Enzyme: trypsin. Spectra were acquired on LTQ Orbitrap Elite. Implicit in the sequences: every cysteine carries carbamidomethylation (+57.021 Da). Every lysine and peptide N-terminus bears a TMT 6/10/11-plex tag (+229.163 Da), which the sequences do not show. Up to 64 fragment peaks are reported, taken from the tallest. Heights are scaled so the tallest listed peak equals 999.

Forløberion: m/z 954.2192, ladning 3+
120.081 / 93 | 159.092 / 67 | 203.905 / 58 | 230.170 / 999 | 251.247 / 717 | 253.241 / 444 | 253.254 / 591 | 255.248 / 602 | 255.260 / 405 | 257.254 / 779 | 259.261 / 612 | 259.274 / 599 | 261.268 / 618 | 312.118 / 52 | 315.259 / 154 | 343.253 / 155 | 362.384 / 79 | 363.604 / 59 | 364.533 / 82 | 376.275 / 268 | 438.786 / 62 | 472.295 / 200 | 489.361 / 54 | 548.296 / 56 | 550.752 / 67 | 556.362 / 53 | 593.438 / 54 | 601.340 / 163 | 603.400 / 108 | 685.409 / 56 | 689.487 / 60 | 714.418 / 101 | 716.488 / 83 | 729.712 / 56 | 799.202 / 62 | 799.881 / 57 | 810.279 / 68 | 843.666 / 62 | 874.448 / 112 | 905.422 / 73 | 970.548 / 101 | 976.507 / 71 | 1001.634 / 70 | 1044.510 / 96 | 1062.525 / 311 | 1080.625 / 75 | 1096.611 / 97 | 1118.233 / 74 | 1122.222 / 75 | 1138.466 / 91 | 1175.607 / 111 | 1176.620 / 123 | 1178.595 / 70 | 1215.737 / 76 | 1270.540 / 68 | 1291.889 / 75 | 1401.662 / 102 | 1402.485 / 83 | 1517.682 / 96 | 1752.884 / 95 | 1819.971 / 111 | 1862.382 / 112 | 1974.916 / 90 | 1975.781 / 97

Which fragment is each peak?
- Imm-W, 159.092
- intact tag, 230.170
- a1+, 315.259
- b1+, 343.253
- y1+, 376.275
- b2+, 472.295
- y2+, 489.361
- b3+, 601.340
- y3+, 603.400
- b4+, 714.418
- y4+, 716.488
- b5+, 874.448
- y6+, 1001.634
- b7-H2O+, 1044.510
- b7+, 1062.525
- b8+, 1175.607
- b8+ iso1, 1176.620

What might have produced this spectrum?
IEELCTSIPEKTWVLNIK - high

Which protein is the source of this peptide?
Vitellogenin domain-containing protein (MGAL_10B076141, A0A8B6HLJ4), residues 129 to 146; number of other genes with the same peptide: 1.

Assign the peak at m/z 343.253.
The peak at m/z 343.253 is assigned to b1+, which represents the first residue (I), charge 1+.

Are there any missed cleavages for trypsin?
1; cleavage was missed after K11.